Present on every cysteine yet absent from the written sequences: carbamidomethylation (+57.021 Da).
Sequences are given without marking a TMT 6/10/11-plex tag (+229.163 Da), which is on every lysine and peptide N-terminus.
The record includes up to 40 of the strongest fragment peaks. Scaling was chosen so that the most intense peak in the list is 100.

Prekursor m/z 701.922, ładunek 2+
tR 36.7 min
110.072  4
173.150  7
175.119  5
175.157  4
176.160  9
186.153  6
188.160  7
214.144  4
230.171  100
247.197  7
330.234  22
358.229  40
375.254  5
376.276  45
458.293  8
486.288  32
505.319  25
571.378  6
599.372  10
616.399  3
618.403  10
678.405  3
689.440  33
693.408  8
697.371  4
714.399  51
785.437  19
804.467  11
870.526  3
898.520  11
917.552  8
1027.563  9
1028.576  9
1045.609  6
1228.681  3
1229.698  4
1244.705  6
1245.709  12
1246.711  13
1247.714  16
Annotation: 376.28 y1 +K; 505.32 y2 +E; 618.40 y3 +I; 689.44 y4 +A; 804.47 y5 +D; 917.55 y6 +L; 1045.61 y7 +Q; 358.23 b1 +Q; 486.29 b2 +Q; 599.37 b3 +L; 714.40 b4 +D; 785.44 b5 +A; 898.52 b6 +I; 1027.56 b7 +E; 1028.58 y7-NH3; 697.37 b4-NH3; 330.23 a1; 458.29 a2; 571.38 a3; 870.53 a6; 693.41 p-NH3 2+; 230.17 whole tag
Proposed peptides:
1. QQLDAIEK, confident
Molecular formula: C56[13C]8H109N13[15N]2O19
Matched intensity: 80%
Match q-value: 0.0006
From protein: Coiled-coil domain-containing protein 91 (Ccdc91, Q9D8L5)
Location: 228-235
Protein's organism: Mus musculus
Observed mass: 1401.829 Da

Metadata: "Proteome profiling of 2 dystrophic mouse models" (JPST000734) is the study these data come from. Source species: Mus musculus. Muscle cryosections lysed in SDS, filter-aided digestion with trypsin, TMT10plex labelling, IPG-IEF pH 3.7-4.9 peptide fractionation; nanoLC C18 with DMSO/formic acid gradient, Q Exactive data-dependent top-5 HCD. Sample details: strain: C57BL/6 background; material: tibialis anterior muscle; health: mixed: healthy and Duchenne muscular dystrophy models; time: 16 weeks of age; multiplexed genotypes: wild type, mdx, mdx52 (3 mice each); fraction: IEF fraction 45. Protein digestion was performed with trypsin. Spectra from Q Exactive, fragmentation method HCD.